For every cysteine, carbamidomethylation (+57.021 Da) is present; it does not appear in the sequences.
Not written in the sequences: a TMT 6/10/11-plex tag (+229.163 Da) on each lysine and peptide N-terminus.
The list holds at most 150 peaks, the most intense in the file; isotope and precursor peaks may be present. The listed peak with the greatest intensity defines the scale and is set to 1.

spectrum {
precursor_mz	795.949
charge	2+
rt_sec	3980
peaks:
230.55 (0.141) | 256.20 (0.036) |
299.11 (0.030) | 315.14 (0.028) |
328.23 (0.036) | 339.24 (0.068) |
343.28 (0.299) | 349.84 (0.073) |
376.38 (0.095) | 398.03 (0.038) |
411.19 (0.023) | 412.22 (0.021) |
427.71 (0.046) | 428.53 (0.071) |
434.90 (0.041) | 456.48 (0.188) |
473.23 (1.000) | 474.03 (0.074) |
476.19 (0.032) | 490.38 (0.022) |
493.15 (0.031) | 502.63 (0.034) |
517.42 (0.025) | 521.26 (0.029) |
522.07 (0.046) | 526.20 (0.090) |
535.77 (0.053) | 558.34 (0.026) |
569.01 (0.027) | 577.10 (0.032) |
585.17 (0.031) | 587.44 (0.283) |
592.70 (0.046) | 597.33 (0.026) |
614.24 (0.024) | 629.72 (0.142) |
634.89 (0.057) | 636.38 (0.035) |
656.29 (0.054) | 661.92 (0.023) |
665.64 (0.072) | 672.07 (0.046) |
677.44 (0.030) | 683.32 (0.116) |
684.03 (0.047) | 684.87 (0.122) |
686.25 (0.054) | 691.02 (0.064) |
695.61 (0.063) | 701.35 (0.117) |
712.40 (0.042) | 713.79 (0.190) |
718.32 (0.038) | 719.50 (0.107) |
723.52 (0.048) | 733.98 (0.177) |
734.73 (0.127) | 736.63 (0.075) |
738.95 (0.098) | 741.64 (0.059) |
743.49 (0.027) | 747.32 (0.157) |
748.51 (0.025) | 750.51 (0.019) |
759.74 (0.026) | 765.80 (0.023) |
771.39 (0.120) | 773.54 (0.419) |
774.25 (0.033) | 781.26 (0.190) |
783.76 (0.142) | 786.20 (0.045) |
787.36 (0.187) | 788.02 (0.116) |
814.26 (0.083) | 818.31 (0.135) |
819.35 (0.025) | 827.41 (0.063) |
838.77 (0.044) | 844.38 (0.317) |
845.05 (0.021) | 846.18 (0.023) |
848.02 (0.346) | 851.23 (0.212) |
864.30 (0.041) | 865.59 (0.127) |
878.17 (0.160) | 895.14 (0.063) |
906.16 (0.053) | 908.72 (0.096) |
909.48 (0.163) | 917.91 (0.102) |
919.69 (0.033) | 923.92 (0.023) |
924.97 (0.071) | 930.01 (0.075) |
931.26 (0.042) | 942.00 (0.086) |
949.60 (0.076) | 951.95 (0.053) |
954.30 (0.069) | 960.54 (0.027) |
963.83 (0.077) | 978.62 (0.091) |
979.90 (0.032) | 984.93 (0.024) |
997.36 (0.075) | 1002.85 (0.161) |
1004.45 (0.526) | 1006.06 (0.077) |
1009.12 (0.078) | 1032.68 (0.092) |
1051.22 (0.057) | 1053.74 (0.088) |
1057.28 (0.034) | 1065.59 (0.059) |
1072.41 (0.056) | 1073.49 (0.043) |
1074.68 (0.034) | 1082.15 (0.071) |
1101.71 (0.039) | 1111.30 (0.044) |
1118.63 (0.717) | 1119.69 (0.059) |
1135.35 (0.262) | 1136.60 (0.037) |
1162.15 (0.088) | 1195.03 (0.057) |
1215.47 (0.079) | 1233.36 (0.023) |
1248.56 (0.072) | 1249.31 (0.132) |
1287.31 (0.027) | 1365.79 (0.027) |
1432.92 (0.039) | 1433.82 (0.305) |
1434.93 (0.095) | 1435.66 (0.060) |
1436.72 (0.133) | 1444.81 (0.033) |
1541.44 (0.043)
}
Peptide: IIMCAWNPK
Match probability: 99%
Chemical formula: C67[13C]8H121N15[15N]2O16S2; Theoretical neutral mass: 1589.8828 Da; Intensity explained: 35%; Bonds covered: 7 of 8; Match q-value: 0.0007; From protein: Thymidylate synthase (Tyms, P07607); Position in protein: 171-179; Species: Mus musculus
Annotation: 376.38 = y_1; 473.23 = y_2; 773.54 = y_4; 844.38 = y_5; 1004.45 = y_6; 1135.35 = y_7; 1248.56 = y_8; 343.28 = b_1; 747.32 = b_4; 818.31 = b_5; 1118.63 = b_7; 1215.47 = b_8; 827.41 = y_5-NH3; 315.14 = a_1; 587.44 = y_3 or b_3; 474.03 = y_2 M+1; 748.51 = b_4 M+1; 819.35 = b_5 M+1; 1119.69 = b_7 M+1

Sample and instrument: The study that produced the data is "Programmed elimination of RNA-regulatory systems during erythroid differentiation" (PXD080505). The study covers Homo sapiens and Mus musculus. Conditions of this sample: material: sorted blood reticulocytes; method: TMT multiplexed, SPS-MS3 with FAIMS; fraction: BPRP fraction 02. The protein sample was treated with trypsin for digestion. Fragmentation used: CID. Fragment masses are of low resolution, good to about 0.5 m/z.